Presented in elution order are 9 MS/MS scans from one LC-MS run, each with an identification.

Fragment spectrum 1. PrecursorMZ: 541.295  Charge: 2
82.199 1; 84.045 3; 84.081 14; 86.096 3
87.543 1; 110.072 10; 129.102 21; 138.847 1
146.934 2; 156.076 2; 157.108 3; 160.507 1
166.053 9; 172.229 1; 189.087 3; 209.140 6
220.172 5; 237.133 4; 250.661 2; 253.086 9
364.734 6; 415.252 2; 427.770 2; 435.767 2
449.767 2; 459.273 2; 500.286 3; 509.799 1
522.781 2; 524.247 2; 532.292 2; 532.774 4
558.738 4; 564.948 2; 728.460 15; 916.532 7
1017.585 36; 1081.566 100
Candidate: RPKFAKTSM[+15.9949]
Assignment confidence: probable, 90%
Next best: none
Cleavages seen: 3 of 8 | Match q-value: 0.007 | Taxon: Homo sapiens | Precursor neutral mass: 1080.575 Da | Order not fixed by the main ion series: R1-K6
Interpreted peaks:
ion	m/z
imm(K-NH3)	84.081
y1	166.053
y2-CH4SO	189.087
b2-NH3	237.133
y2	253.086
b6²⁺	364.734
b7²⁺	415.252
b8-H2O²⁺	449.767
precursor-H2O²⁺	532.292
precursor-NH3²⁺	532.774
b6	728.460
b8	916.532

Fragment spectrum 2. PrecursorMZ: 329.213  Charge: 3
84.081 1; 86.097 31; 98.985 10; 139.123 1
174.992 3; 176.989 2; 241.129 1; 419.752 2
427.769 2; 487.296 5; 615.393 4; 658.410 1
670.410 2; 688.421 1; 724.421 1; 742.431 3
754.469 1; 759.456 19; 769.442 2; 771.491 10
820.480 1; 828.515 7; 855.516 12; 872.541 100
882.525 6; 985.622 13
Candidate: LTRKGARAL
Assignment confidence: secure, 99%
Next best: none
Cleavages seen: 5 of 8 | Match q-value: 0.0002 | Taxon: Homo sapiens | Precursor neutral mass: 984.617 Da | Order not fixed by the main ion series: G5-A8
Interpreted peaks:
ion	m/z
imm(K-NH3)	84.081
imm(L/I)	86.097
b8²⁺	427.769
y5	487.296
y6	615.393
y7-NH3	754.469
y7	771.491
y8-NH3	855.516
y8	872.541
precursor	985.622

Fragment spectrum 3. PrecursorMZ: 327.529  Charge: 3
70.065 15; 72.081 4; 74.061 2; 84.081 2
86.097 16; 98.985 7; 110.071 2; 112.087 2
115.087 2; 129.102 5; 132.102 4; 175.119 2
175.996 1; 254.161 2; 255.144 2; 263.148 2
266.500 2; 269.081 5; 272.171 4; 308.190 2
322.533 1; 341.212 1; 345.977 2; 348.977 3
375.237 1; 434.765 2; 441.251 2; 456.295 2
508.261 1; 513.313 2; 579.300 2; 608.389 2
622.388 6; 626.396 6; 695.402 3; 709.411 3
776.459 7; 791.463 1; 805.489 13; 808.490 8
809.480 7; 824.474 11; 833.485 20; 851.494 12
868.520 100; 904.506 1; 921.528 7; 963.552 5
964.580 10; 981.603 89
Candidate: RPRDALPR
Assignment confidence: probable, 90%
Next best: none
Cleavages seen: 5 of 7 | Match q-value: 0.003 | Taxon: Homo sapiens | Precursor neutral mass: 979.565 Da | Order not fixed by the main ion series: R3-D4, A5-L6
Interpreted peaks:
ion	m/z
imm(P)	70.065
imm(L/I)	86.097
imm(R-NH3)	112.087
y1	175.119
b2	254.161
y2-NH3	255.144
b4²⁺	263.148
y2	272.171
y4	456.295
b4-NH3	508.261
b5-NH3	579.300
b6	709.411
y7	824.474

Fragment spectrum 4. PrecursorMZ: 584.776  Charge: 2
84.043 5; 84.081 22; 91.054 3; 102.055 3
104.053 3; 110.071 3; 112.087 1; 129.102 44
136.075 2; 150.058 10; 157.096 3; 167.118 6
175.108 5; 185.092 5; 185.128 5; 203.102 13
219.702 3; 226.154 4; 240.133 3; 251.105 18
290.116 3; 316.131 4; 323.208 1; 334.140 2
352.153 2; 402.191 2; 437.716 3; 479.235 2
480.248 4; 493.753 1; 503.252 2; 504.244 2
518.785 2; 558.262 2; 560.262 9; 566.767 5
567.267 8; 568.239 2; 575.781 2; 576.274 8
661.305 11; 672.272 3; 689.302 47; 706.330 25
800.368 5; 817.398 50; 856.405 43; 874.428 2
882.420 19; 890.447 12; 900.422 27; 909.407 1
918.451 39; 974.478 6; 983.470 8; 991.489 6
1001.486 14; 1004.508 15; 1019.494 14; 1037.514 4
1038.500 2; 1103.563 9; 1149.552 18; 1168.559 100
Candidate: RMNTGEKTTM
Assignment confidence: secure, 99%
Next best: none
Cleavages seen: 6 of 9 | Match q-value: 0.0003 | Taxon: Homo sapiens | Precursor neutral mass: 1167.537 Da | Order not fixed by the main ion series: R1-N3, T4-G5
Interpreted peaks:
ion	m/z
imm(E-H2O)	84.043
imm(K-NH3)	84.081
imm(E)	102.055
imm(M)	104.053
imm(R-NH3)	112.087
y1	150.058
y2	251.105
y3-H2O	334.140
y3	352.153
b3	402.191
y4	480.248
b5	560.262
a6	661.305
b6-NH3	672.272
b6	689.302
b7-NH3	800.368
b7	817.398
a8	890.447
b8	918.451
b9-H2O	1001.486
b9	1019.494

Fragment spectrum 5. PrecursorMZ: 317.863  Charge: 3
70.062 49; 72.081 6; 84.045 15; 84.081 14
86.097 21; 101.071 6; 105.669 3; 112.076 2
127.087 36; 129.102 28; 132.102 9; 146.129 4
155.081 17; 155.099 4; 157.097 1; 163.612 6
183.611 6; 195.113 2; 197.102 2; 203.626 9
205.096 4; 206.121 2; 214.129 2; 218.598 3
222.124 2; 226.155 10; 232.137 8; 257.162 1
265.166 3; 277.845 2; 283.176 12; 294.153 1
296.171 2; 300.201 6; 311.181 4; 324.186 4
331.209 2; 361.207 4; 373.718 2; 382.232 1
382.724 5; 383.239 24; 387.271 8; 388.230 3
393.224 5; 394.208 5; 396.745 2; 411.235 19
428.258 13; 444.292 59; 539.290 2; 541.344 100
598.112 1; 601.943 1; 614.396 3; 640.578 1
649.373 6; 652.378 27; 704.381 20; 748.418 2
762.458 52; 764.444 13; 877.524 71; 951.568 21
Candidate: GPKQPGRVL
Assignment confidence: secure, 99%
Next best: none
Cleavages seen: 7 of 8 | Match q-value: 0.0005 | Taxon: Homo sapiens | Precursor neutral mass: 950.567 Da | Order not fixed by the main ion series: G1-P2
Interpreted peaks:
ion	m/z
imm(V)	72.081
imm(Q-NH3)	84.045
imm(K-NH3)	84.081
imm(L/I)	86.097
imm(Q)	101.071
a2	127.087
y1	132.102
b2	155.081
b4²⁺	206.121
internal GR	214.129
internal PK	226.155
internal KQ	257.162
b3-H2O	265.166
b3	283.176
internal PGR	311.181
b7²⁺	361.207
a4	383.239
y3	387.271
b4-H2O	393.224
b4-NH3	394.208
b4	411.235
y4	444.292
y5	541.344
y6-NH3	652.378
b7-NH3	704.381
y8-NH3	877.524
precursor	951.568

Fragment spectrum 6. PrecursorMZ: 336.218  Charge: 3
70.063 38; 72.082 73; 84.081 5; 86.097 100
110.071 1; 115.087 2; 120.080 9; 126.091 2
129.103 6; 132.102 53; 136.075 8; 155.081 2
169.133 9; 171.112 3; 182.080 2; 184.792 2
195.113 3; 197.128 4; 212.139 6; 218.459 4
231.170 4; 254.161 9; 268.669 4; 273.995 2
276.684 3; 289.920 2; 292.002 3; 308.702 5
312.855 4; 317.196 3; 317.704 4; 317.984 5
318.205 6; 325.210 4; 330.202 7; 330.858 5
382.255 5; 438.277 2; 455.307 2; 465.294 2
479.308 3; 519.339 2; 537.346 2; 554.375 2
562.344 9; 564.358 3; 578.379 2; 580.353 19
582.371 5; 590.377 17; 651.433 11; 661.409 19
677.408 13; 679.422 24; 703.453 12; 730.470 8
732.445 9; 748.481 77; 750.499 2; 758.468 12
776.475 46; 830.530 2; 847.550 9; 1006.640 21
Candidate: RPKTPPVVI
Assignment confidence: secure, 99%
Next best: none
Cleavages seen: 6 of 8 | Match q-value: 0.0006 | Taxon: Homo sapiens | Precursor neutral mass: 1005.632 Da | Order not fixed by the main ion series: R1-P2, T4-P5
Interpreted peaks:
ion	m/z
imm(P)	70.063
imm(V)	72.082
imm(K-NH3)	84.081
imm(L/I)	86.097
y1	132.102
internal PV-CO	169.133
internal PP	195.113
internal PV	197.128
y2	231.170
b2	254.161
b6-H2O²⁺	330.202
b3	382.255
b8²⁺	438.277
b4-H2O	465.294
b5-H2O	562.344
b5	580.353
b6	677.408
a7	748.481
b7-H2O	758.468
b7	776.475
precursor	1006.640

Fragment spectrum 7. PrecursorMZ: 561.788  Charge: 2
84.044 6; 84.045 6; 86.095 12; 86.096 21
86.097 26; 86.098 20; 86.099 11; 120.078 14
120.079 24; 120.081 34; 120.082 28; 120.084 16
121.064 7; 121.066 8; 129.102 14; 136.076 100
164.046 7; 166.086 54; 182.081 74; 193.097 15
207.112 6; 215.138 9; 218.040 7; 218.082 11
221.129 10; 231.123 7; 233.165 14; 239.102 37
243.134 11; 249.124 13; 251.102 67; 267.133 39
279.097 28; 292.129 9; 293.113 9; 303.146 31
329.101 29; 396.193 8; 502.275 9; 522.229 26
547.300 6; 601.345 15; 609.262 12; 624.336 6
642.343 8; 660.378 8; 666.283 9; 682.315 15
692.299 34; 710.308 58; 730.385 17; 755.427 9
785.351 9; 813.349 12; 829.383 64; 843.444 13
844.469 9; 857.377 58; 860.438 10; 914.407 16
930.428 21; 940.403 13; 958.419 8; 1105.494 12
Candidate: KTDPLSLEGY
Assignment confidence: probable, 90%
Next best: none
Cleavages seen: 4 of 9 | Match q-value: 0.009 | Taxon: Homo sapiens | Precursor neutral mass: 1121.561 Da | Order not fixed by the main ion series: K1-S6
Interpreted peaks:
ion	m/z
imm(E-H2O)	84.044
imm(L/I)	86.096
imm(Y)	136.076
y1	182.081
y2	239.102
b6-H2O	624.336
b6	642.343
b7	755.427

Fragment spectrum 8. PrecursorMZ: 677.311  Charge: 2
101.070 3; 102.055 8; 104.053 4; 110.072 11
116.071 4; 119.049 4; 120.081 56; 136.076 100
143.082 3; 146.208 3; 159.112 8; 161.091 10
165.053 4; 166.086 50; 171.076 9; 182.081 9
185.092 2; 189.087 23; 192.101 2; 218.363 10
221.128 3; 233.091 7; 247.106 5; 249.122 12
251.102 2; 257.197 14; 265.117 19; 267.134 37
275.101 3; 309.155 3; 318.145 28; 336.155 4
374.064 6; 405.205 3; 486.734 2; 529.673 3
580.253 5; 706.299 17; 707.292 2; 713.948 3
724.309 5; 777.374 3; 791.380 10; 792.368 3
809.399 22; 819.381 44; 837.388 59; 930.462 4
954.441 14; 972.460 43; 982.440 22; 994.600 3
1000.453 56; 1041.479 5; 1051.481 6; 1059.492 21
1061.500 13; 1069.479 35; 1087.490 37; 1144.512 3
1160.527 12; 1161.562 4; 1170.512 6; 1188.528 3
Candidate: EYMRSGLYSTF
Assignment confidence: secure, 99%
Next best: none
Cleavages seen: 8 of 10 | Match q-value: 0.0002 | Taxon: Homo sapiens | Precursor neutral mass: 1352.607 Da | Order not fixed by the main ion series: E1-Y2, S5-G6
Interpreted peaks:
ion	m/z
a1	102.055
imm(M)	104.053
imm(F)	120.081
imm(Y)	136.076
internal ST-CO	161.091
y1	166.086
internal ST-H2O	171.076
internal ST	189.087
internal YS-H2O	233.091
y2-H2O	249.122
internal YS	251.102
a2	265.117
y2	267.134
b2-H2O	275.101
y3-H2O	336.155
b4	580.253
b6-H2O	706.299
b6-NH3	707.292
b6	724.309
a7	809.399
b7-H2O	819.381
b7	837.388
y8	930.462
a8	972.460
b8-H2O	982.440
b8	1000.453
a9	1059.492
y9	1061.500
b9-H2O	1069.479
b9	1087.490
b10-H2O	1170.512
b10	1188.528

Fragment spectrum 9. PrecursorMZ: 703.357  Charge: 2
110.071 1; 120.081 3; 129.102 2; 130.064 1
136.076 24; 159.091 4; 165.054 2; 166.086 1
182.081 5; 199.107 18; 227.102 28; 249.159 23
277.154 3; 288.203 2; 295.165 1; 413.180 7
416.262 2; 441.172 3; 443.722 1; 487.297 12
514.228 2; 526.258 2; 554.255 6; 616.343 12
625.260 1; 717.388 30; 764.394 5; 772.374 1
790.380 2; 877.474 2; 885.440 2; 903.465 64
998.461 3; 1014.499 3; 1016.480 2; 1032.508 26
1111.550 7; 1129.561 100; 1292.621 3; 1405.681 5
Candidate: LYPEWTEAQRL
Assignment confidence: secure, 99%
Next best: none
Cleavages seen: 9 of 10 | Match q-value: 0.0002 | Taxon: Homo sapiens | Precursor neutral mass: 1404.699 Da | Order not fixed by the main ion series: R10-L11
Interpreted peaks:
ion	m/z
imm(Y)	136.076
imm(W)	159.091
internal PE-CO	199.107
internal PE	227.102
a2	249.159
b2	277.154
y2	288.203
internal PEW	413.180
y3	416.262
y7-NH3²⁺	443.722
y4	487.297
internal PEWT	514.228
y5	616.343
y6	717.388
b6-H2O	772.374
b6	790.380
y7	903.465
y8-H2O	1014.499
y8	1032.508
y9-H2O	1111.550
y9	1129.561
y10	1292.621

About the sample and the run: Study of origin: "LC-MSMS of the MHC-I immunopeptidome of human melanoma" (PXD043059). The sample was sourced from Homo sapiens. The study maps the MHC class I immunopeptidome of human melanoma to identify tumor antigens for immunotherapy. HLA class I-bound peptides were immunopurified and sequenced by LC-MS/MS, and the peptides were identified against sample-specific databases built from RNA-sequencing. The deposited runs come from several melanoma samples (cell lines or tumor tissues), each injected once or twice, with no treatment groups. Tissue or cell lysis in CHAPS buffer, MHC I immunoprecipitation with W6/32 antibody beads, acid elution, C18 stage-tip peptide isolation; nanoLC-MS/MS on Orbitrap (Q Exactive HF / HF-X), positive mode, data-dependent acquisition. Conditions of this sample: extract: MHC class I immunoprecipitated peptides. The peptides under study were measured in the absence of a protease digestion step.